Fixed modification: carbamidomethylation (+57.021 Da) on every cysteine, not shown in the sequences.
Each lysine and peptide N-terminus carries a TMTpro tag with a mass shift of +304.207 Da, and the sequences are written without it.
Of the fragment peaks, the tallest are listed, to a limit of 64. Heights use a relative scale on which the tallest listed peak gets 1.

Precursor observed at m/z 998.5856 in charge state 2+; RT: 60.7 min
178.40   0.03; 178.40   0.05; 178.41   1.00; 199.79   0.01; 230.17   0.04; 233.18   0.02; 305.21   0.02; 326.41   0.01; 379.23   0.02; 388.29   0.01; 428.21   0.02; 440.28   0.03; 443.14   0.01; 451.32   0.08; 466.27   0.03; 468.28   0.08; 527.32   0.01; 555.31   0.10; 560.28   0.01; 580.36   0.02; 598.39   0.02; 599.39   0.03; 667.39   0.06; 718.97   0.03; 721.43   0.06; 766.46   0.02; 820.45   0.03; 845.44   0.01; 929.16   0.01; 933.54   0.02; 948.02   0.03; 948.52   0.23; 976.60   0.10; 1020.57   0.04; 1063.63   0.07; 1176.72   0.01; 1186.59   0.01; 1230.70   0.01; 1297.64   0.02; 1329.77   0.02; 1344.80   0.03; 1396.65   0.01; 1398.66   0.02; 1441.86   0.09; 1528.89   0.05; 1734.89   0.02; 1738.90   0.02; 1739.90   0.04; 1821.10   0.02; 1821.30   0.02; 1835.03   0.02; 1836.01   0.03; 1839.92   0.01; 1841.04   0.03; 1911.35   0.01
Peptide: YSPPAISPLVSEK
Match confidence: confident
Modifications: only the fixed ones
Chemical formula: C80[13C]14H152N16[15N]4O26
Monoisotopic mass: 1995.1538 Da
Precursor mass error: +1.4 ppm
Protein match: Ubiquitin carboxyl-terminal hydrolase 10 (USP10, Q14694)
Residues: 364-376
Organism: Homo sapiens
Fragment matches: b2+ = 555.31, y6+ = 976.60, y11+ = 1441.86, y1+ = 451.32, b1+ = 468.28, y7+ = 1063.63, y3+ = 667.39, y11++ = 721.43, y12+ = 1528.89, b7+ = 1020.57, b5+ = 820.45, y10+ = 1344.80, int. PPAIS = 466.27, a1+ = 440.28, b6+ = 933.54, y2+ = 580.36, b10+ = 1329.77, int. PPAI = 379.23, intact tag = 305.21, y4+ = 766.46, a2+ = 527.32, y8+ = 1176.72, b9+ = 1230.70

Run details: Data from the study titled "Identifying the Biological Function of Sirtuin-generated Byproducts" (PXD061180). Sample organism: Homo sapiens. The sample: strain: HCT116; material: cell lysate; extract: soluble fraction after 48-58 °C heat gradient; multiplexed treatments: water control, O-acetyl-ADP-ribose, ADP-ribose, nicotinamide, NAD, AMP (1 mM each). The sample was digested using trypsin. Recorded with HCD fragmentation (instrument: Orbitrap Fusion Lumos).